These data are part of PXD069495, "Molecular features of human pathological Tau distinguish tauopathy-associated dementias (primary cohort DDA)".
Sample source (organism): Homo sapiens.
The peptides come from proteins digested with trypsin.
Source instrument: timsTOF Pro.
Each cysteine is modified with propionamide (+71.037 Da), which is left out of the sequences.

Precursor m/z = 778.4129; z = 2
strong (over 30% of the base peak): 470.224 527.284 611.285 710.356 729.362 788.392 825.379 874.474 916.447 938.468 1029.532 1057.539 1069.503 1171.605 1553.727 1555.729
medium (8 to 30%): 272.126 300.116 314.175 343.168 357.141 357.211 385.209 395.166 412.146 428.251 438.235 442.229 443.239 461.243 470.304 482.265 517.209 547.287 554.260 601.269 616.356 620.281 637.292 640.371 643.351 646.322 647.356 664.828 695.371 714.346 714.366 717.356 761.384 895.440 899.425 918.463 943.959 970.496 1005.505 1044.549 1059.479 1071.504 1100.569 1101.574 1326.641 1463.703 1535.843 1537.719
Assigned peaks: 646.322 [y5] | 717.356 [y6 +A] | 788.392 [y7 +A] | 916.447 [y8 +Q] | 1029.532 [y9 +L] | 1100.569 [y10 +A] | 1171.605 [y11 +A] | 272.126 [b3 +AEA] | 385.209 [b4 +L] | 527.284 [b6 +AA] | 640.371 [b7 +L] | 899.425 [y8-NH3] | 438.235 [b5-H2O]
Peptide call: AEALAALQAANEDLR
Certainty: 99%
Precursor error: +7.1 ppm; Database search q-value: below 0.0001; Protein match: Janus kinase and microtubule-interacting protein 3 (JAKMIP3, Q5VZ66); Residues: 15-29; Precursor neutral mass: 1554.811 Da; Residues the ladder does not order: A1-A3, N11-R15